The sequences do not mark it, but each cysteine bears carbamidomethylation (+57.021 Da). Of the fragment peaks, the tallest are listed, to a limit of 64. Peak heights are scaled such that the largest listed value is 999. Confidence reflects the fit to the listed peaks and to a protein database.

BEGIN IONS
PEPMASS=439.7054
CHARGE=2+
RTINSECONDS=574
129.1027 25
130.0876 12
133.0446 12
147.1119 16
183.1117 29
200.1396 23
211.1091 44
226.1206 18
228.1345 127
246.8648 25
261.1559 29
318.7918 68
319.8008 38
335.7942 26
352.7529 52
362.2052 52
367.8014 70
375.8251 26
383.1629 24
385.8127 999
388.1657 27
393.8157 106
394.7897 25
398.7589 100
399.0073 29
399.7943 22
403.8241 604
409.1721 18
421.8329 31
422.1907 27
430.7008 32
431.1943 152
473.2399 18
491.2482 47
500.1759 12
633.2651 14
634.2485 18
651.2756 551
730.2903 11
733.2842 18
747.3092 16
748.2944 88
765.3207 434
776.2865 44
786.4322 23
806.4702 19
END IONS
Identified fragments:
mz,ion
147.1119,y1
261.1559,y2
362.2052,y3
491.2482,y4
651.2756,y5
765.3207,y6
383.1629,y6++
228.1345,b2
388.1657,b3
129.1027,y1-H2O
130.0876,y1-NH3
473.2399,y4-H2O
633.2651,y5-H2O
634.2485,y5-NH3
747.3092,y6-H2O
748.2944,y6-NH3
211.1091,b2-NH3
500.1759,b4-NH3
200.1396,a2
430.7008,precursor-H2O++
431.1943,precursor-NH3++
133.0446,Imm-C(cam)
Best match: LNCETNK
Estimated confidence: 99%
Alternatives: n/a
Calculated mass: 877.3964 Da
Cleavages seen: 6 of 6
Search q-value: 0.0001
Residues the ladder does not order: none

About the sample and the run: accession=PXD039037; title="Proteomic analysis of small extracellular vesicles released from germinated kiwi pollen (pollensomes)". The sample was prepared from Actinidia chinensis. EVs pelleted by ultracentrifugation (100000 g) from germination medium, lysed in RIPA, S-trap trypsin digestion, RP-HPLC (C18 microflow) on TripleTOF 6600+, data-dependent acquisition (Top 30). Sample details: material: extracellular vesicles from pollen; treatment: germinated pollen; medium: germination medium (10% sucrose, boric acid, calcium nitrate). Proteins were subjected to digestion with trypsin. Acquisition instrument: TripleTOF 6600.